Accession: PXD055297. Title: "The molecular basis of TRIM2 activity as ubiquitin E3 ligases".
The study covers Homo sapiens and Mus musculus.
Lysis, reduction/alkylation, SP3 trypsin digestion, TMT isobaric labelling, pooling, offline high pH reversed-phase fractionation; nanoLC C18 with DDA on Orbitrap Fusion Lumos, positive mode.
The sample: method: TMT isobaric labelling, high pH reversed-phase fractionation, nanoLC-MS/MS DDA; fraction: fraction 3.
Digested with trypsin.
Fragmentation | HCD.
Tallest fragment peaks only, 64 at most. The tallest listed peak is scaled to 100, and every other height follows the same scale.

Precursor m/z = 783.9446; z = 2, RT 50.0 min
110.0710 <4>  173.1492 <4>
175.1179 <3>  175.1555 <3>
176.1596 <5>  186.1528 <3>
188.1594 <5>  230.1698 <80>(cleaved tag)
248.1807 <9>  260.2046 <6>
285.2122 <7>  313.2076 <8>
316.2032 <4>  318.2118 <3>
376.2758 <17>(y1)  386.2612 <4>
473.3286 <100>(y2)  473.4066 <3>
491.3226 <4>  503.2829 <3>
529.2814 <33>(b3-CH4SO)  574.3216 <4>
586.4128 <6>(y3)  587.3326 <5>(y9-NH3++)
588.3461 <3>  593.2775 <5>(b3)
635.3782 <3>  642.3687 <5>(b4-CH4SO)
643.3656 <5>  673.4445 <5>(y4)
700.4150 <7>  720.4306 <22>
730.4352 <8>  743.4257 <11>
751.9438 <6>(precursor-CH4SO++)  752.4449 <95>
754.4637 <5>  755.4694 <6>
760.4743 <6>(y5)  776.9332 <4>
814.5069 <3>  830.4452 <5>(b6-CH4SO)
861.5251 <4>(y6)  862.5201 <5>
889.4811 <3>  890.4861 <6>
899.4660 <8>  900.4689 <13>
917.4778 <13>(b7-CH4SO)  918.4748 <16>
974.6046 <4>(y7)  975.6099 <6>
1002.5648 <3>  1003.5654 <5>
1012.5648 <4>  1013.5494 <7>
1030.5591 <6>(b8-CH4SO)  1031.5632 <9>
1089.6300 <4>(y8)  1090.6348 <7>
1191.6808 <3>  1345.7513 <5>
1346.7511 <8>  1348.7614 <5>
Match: [TMT6plex]-M[Oxidation]TDLTSSIPK[TMT6plex]
Match probability: 0.99
Elemental formula: C62[13C]8H121N13[15N]2O22S
Calculated mass: 1565.8740 Da
Intensity explained: 45%
Bonds covered: 8 of 9
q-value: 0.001